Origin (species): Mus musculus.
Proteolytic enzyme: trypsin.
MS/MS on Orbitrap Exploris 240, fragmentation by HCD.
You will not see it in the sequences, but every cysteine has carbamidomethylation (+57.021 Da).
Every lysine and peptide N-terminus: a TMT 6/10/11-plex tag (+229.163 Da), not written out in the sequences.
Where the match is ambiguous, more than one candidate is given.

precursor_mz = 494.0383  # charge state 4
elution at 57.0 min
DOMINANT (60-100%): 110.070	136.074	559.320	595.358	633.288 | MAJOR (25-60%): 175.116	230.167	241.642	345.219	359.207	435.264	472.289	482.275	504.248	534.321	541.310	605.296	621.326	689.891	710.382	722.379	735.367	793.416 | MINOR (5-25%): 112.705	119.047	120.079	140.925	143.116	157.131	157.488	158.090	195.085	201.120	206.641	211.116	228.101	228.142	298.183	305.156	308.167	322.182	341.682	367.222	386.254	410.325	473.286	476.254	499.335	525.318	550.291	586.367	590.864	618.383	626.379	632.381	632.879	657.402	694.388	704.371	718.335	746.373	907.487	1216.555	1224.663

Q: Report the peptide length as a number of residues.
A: The peptide is 13 residues long.

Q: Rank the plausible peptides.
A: EISYAIKN[Deamidated]IHGIR
Confidence: 99%
Other candidates: nothing close

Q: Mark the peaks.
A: 136.074 -> Y immonium, 559.320 -> b3, 110.070 -> H immonium, 595.358 -> y5, 689.891 -> b8^2+, 230.167 -> intact tag, 345.219 -> y3, 722.379 -> b4, 175.116 -> y1, 359.207 -> b1, 241.642 -> y4^2+, 472.289 -> b2, 482.275 -> y4, 710.382 -> y6, 541.310 -> b3-H2O, 793.416 -> b5, 534.321 -> y7^2+, 586.367 -> int. IKN[Deamidated], 473.286 -> int. KN[Deamidated], 657.402 -> int. AIKN[Deamidated], 201.120 -> int. IS, 626.379 -> y9^2+, 158.090 -> y1-NH3, 308.167 -> int. IHG, 590.864 -> y8^2+, 195.085 -> int. HG, 694.388 -> a4, 704.371 -> b4-H2O, 298.183 -> y5^2+, 632.879 -> b7^2+ iso1, 632.381 -> b7^2+

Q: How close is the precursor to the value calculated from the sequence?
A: The theoretical value, m/z 494.0451, yields a relative error of -13.7 ppm.